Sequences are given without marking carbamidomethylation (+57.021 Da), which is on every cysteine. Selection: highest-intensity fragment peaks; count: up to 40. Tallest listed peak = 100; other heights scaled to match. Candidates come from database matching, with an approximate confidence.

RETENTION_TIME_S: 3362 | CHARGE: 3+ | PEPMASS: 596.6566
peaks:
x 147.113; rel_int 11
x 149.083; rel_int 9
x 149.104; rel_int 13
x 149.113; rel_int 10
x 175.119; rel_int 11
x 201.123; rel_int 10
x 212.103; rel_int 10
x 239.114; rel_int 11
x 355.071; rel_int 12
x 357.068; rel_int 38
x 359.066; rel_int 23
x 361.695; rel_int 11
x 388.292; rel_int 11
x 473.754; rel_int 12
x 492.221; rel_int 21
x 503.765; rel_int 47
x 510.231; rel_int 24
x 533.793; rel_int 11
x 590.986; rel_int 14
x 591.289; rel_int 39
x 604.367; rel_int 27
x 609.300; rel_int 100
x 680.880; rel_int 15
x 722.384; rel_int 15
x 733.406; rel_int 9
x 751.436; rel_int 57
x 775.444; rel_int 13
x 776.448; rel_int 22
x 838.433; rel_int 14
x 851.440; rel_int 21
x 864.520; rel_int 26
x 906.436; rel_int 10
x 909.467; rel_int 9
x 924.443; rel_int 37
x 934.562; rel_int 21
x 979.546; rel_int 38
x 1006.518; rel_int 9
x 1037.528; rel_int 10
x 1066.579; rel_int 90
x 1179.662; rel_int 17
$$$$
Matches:
1. HTSPSVISDLFTDIKK [0.99]
Molecular formula: C80H130N20O26
Precursor error: +0.8 ppm
Cleavages seen: 11 of 15
Protein match: Nesprin-2 (SYNE2, Q8WXH0)
Location: 48-63
Organism: Homo sapiens
Measured neutral mass: 1786.948 Da
Residues whose order the peaks leave open: H1-T2, S3-P4, T12-D13, I14-K15
Fragment annotation: [(147.113, "y1"), (201.123, "internal-IS"), (212.103, "b4^2"), (239.114, "b2"), (361.695, "b7^2"), (388.292, "y3"), (492.221, "b5-H2O"), (510.231, "b5"), (533.793, "y9^2"), (590.986, "precursor-NH3^3"), (591.289, "b6-H2O"), (604.367, "y5"), (609.300, "b6"), (722.384, "b7"), (751.436, "y6"), (864.520, "y7"), (906.436, "b9-H2O"), (924.443, "b9"), (979.546, "y8"), (1037.528, "b10"), (1066.579, "y9"), (1179.662, "y10")]

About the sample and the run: The sample is from Homo sapiens. Protein cleavage by trypsin. The fragmentation method was HCD, and the measurements were made on Orbitrap Fusion Lumos.